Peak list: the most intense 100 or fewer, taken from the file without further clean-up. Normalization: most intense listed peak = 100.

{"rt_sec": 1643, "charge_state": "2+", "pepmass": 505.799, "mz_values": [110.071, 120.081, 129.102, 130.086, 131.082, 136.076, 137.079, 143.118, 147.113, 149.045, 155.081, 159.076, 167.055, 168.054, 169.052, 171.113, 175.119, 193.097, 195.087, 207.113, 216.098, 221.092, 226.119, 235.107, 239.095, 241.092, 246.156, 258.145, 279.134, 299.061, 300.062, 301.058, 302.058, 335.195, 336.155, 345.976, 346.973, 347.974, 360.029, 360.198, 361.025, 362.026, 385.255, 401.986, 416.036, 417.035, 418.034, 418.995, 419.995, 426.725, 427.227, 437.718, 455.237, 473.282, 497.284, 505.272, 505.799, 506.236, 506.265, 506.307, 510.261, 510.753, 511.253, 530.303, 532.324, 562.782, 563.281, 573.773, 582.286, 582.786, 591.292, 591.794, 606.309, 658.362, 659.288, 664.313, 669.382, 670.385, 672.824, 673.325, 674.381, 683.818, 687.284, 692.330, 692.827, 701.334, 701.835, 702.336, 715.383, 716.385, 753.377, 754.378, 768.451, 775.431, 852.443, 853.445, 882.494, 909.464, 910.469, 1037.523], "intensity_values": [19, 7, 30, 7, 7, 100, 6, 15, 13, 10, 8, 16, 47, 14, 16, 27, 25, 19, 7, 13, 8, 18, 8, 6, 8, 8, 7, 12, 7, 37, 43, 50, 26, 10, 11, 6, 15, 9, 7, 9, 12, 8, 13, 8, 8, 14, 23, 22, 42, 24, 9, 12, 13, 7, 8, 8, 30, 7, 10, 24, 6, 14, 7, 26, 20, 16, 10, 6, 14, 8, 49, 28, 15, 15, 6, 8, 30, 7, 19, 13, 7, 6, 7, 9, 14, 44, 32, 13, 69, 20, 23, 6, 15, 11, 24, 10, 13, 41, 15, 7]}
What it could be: {"KNVHFPLR": "good"}
Formula: C47H75N15O10; Theoretical neutral mass: 1009.5821 Da; Matched intensity: 12%; Backbone bonds with an ion: 6 of 7; Species: Phaffia rhodozyma; Precursor neutral mass: 1009.583 Da; Order not fixed by the main ion series: P6-L7
Explained peaks:
110.07: H immonium
120.08: F immonium
175.12: y1
226.12: b2-17
335.20: y5^2+
385.26: y3
497.28: precursor-17^2+
505.80: precursor^2+
532.32: y4
669.38: y5
670.39: y5 isotope
768.45: y6
882.49: y7

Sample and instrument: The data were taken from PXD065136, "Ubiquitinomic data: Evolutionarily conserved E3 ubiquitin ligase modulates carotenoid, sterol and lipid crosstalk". In terms of species, the sample is from Phaffia rhodozyma. The sample: strain: CBS 6938; genotype: wild type; material: cells; time: 12 h culture; extract: K-ε-GG ubiquitin remnant peptide enrichment. For digestion, trypsin was used. How were the spectra acquired? On Q Exactive HF-X, using HCD.